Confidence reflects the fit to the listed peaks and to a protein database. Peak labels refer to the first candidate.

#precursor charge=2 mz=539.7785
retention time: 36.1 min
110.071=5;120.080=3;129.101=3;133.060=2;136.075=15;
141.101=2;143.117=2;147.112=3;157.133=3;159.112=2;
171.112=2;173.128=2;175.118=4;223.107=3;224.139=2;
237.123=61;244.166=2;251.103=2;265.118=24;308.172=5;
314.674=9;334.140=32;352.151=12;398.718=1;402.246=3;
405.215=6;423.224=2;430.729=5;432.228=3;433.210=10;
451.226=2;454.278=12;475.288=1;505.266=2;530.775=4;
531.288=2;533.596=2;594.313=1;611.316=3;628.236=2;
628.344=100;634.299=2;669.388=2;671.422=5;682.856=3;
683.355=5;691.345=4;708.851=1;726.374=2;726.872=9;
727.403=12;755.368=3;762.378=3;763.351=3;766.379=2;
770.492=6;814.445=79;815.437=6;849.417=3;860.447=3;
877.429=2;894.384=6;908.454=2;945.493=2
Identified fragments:
175.118 y1+
402.246 y3+
531.288 y4+
628.344 y5+
314.674 y5++
727.403 y6+
814.445 y7+
265.118 b2+
352.151 b3+
451.226 b4+
611.316 y5-NH3+
398.718 y7-H2O++
334.140 b3-H2O+
433.210 b4-H2O+
237.123 a2+
423.224 a4+
530.775 parent-H2O++
223.107 internal-YS-CO
251.103 internal-YS
136.075 imm Y
Top candidate: TYSVPEVQR, probability 99%
Formula: C47H75N13O16
Theoretical neutral mass: 1077.5455 Da
Error: -2.8 ppm
Intensity explained: 72%
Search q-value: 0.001
Observed mass: 1077.542 Da

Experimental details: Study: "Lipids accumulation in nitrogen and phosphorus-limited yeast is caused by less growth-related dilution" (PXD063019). Organisms in this study: Yarrowia lipolytica and Rhodotorula toruloides. Sample details: strain: IFO0880; material: cells; method: label-free data-dependent acquisition, Orbitrap Fusion Lumos. The sample was digested using trypsin. The peptide ions were fragmented by HCD.